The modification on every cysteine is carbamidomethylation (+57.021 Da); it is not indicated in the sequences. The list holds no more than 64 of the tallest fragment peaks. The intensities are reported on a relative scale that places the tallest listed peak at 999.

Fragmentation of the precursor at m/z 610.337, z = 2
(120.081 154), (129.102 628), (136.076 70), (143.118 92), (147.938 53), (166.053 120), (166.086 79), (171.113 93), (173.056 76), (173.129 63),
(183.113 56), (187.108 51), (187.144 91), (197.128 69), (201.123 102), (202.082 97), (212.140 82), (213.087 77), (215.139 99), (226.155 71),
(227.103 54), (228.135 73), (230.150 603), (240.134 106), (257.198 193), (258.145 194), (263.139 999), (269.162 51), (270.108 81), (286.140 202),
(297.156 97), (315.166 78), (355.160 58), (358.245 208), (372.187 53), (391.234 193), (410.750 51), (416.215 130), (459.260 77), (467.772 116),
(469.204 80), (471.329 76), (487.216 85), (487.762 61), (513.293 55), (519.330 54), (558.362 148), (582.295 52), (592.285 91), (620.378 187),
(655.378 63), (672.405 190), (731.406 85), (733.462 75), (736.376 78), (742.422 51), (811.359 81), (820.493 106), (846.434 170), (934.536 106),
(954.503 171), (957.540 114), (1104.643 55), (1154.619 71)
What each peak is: 120.081 imm. F, 166.086 y1, 173.056 b2, 258.145 a3, 263.139 y2, 286.140 b3, 297.156 internal-INS-H2O, 315.166 internal-INS, 358.245 internal-TKK, 372.187 internal-GINS, 391.234 y3, 410.750 y7++, 416.215 internal-NSIT, 459.260 y8-NH3++, 467.772 y8++, 469.204 b5-H2O, 471.329 internal-ITKK, 487.216 b5, 519.330 y4, 582.295 b6-H2O, 620.378 y5, 733.462 y6, 820.493 y7, 934.536 y8, 957.540 b9, 1104.643 y10
Call: DGINSITKKPF 99%
Explained intensity: 45%
Cleavages seen: 10 of 10
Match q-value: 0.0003
From protein: Actin-related protein 3 (arx-1, Q9N4I0)
Organism: Caenorhabditis elegans
Measured neutral mass: 1218.659 Da
Stretches of unproven order: none

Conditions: Source species: Caenorhabditis elegans. Sample conditions: strain: syp-4::ha(ie29); gfp::cosa-1(meIs8); genotype: HA-tagged SYP-4, GFP-tagged COSA-1; material: meiotic nuclei from germline; time: young adult (48 hours after L1); medium: peptone-enriched nematode growth medium with E. coli OP50; treatment: bait: anti-HA antibody (SYP-4::HA); extract: anti-HA immunoprecipitation, in-gel digestion. Enzyme used for proteolysis: chymotrypsin.